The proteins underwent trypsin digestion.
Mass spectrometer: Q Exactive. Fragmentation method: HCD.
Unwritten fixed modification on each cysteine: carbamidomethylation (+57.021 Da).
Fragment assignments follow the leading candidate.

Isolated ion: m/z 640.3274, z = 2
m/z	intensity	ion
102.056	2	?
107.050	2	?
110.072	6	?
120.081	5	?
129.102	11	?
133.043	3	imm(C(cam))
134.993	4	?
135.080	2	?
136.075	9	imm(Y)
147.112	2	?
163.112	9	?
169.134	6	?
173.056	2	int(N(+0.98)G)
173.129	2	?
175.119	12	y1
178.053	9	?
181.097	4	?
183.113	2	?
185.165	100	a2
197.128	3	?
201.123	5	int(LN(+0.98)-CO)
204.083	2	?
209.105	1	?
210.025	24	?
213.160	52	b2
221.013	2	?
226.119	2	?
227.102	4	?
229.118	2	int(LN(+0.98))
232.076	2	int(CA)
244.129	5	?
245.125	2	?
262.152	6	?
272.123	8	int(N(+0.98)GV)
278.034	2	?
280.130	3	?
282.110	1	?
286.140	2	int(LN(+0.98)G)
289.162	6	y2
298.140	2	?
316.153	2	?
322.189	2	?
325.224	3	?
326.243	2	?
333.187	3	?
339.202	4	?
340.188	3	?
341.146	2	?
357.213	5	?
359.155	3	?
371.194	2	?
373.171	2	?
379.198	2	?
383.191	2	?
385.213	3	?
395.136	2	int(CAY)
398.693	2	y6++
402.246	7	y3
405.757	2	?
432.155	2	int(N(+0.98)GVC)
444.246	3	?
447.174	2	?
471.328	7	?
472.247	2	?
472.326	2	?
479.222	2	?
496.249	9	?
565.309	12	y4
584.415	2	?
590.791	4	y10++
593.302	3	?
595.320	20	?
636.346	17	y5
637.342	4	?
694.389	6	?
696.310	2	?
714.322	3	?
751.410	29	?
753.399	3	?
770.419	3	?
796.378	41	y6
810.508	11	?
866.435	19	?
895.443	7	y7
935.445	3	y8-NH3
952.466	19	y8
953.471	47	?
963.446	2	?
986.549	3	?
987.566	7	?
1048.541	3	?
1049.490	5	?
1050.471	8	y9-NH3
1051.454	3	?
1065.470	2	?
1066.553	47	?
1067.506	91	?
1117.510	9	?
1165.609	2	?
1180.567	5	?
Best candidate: VLN(+0.98)GVCAYLNR
Reliability: 99%
Molecular formula: C55H90N16O17S
Theoretical neutral mass: 1278.6391 Da
Error: +0.9 ppm
Neutral mass: 1278.640 Da